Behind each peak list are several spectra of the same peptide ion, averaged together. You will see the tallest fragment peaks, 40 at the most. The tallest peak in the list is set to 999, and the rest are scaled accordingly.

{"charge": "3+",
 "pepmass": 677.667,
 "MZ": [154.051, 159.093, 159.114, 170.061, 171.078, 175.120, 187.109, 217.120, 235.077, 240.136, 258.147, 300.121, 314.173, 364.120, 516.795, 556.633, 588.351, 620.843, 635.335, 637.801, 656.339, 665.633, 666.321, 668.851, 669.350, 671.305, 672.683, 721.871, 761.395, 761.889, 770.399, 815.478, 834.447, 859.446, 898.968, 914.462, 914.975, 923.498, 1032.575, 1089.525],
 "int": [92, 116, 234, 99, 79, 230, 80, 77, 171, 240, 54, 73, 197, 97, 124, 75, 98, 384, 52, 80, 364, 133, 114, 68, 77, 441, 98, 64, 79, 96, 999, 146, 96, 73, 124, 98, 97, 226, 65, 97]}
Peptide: SM(ox)EKPSDHAPVWATFRR (fairly confident)
Modified residues: oxidation on M2
Formula: C89H135N27O26S
Calculated monoisotopic mass: 2029.9792 Da
Matched intensity: 58%
Protein's organism: Escherichia coli
Order not shown by the fragments: S1-M2, S6-D7, H8-A9, P10-R16
Explained peaks: 770.399 = y13²⁺, 620.843 = y10²⁺, 656.339 = p-CH4SO³⁺, 240.136 = EK-H2O internal, 175.120 = y1, 235.077 = b2, 516.795 = y8²⁺, 898.968 = y15²⁺, 159.093 = immonium W, 364.120 = b3, 834.447 = y14²⁺, 761.889 = y13-NH3²⁺, 171.078 = b2-CH4SO, 761.395 = y13-H2O²⁺, 669.350 = y11-H2O²⁺, 556.633 = y14³⁺, 300.121 = b3-CH4SO, 1032.575 = y8, 721.871 = y12²⁺, 258.147 = EK internal

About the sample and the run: Sample from Escherichia coli. Fragmentation | HCD.